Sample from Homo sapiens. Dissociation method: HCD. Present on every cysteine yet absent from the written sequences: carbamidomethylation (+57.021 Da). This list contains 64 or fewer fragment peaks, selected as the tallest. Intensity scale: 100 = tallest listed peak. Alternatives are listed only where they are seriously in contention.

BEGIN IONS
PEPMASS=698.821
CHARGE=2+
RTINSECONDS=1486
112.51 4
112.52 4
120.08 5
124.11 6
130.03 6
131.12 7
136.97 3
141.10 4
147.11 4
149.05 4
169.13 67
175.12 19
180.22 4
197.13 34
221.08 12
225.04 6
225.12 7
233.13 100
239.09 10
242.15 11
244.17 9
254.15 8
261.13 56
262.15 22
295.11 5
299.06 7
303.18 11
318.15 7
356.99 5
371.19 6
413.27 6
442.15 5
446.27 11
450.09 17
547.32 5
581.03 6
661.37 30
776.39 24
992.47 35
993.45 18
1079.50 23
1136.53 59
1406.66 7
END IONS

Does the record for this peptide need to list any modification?
Yes, report oxidation on M1.

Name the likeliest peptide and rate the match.
#1 M(ox)LGSSEDNTALSR 99%

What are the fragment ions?
y1 175.12 | b2-CH4SO 197.13 | a2 233.13 | b3-CH4SO 254.15 | b2 261.13 | y2 262.15 | b3 318.15 | y4 446.27 | y5 547.32 | y6 661.37 | y7 776.39 | y9 992.47 | y10 1079.50 | y11 1136.53